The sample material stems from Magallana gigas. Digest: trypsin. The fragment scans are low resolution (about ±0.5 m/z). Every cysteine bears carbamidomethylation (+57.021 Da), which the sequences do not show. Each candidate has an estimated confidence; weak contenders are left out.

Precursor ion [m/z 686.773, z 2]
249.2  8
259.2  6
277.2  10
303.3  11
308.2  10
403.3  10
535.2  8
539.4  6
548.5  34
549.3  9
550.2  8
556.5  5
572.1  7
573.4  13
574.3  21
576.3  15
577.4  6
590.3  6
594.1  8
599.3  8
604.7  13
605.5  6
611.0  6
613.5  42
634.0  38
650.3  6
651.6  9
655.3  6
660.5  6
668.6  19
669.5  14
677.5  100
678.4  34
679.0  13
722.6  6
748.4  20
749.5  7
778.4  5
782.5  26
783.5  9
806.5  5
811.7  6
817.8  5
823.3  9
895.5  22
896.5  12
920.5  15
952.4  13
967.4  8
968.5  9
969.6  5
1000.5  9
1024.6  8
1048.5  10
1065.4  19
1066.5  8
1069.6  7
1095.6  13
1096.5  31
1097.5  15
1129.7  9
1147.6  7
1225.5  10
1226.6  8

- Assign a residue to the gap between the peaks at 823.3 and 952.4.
  The separation is 129.1, consistent with glutamate (E) at residue mass 129.0.

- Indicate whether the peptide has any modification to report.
  No modification to report.

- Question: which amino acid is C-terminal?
  Glutamate (E)

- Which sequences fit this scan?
  FCIEKCEEEE
Certainty: confident

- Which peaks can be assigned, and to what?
  277.2 = y2+; 308.2 = b2+; 403.3 = y6-H2O++ or b3-H2O+; 535.2 = y4+; 550.2 = b4+; 613.5 = y9++ or b9++; 650.3 = a5+; 660.5 = b5-H2O+; 677.5 = prec-H2O++; 806.5 = y6-NH3+; 823.3 = y6+; 952.4 = y7+; 967.4 = b7+; 1065.4 = y8+; 1066.5 = y8+ isotope; 1096.5 = b8+; 1097.5 = b8+ isotope; 1225.5 = y9+ or b9+

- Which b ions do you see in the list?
  b2, b4, b7 and b8.

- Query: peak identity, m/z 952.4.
  The m/z 952.4 peak is y7+, meaning the last 7 residues (EKCEEEE), charge 1+.

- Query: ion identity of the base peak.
  m/z 677.5 corresponds to prec-H2O++, i.e. the whole peptide after loss of water.